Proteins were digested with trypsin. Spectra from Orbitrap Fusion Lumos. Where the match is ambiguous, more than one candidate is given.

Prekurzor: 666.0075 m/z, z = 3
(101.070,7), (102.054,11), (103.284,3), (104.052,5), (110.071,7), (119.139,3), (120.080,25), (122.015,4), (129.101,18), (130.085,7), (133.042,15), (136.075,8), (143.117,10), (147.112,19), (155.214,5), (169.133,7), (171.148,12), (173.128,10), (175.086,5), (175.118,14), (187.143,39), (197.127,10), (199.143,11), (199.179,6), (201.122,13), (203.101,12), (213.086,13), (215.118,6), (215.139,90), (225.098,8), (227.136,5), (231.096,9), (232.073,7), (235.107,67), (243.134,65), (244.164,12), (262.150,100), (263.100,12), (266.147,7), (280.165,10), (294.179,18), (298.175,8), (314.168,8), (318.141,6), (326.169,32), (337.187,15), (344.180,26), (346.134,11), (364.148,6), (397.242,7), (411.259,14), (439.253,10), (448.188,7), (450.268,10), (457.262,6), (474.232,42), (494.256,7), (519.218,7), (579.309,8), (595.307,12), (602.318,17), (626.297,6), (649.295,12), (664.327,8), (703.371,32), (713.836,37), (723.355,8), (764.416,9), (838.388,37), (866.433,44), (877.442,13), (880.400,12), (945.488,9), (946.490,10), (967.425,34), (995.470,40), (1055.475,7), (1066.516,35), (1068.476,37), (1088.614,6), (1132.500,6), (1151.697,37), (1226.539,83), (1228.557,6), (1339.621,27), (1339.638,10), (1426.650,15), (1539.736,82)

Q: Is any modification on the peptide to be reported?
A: Reportable modification: yes; carbamidomethylation on C8.

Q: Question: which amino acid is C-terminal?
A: R, that is, arginine.

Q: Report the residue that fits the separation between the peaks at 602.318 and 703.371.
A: The residue matching the gap of 101.053 is threonine (T), residue mass 101.048.

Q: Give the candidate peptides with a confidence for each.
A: LETILSLC[+57.0215]AEYTKPDSR - 99%

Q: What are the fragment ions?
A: 102.054 is immonium E | 133.042 is immonium C(cam) | 136.075 is immonium Y | 173.128 is int. LS-CO | 175.118 is y1 | 201.122 is int. LS | 203.101 is int. ET-CO | 213.086 is int. PD | 215.139 is a2 | 231.096 is int. ET | 232.073 is int. C[+57.0215]A | 243.134 is b2 | 262.150 is y2 | 326.169 is b3-H2O | 344.180 is b3 | 364.148 is int. AEY | 439.253 is b4-H2O | 457.262 is b4 | 474.232 is y4 | 602.318 is y5 | 703.371 is y6 | 713.836 is y12^2+ | 866.433 is y7 | 877.442 is y15^2+ | 995.470 is y8 | 1066.516 is y9 | 1226.539 is y10 | 1339.638 is y11 | 1426.650 is y12 | 1539.736 is y13

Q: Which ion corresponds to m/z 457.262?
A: mz=457.262; ion=b4; description=the first 4 residues (LETI), charge 1+

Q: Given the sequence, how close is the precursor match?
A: The computed m/z is 666.0067; the error is therefore +1.2 ppm.

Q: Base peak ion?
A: The peak at m/z 262.150 belongs to y2, i.e. the last 2 residues (SR), charge 1+.

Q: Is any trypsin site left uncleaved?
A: Missed sites: 0.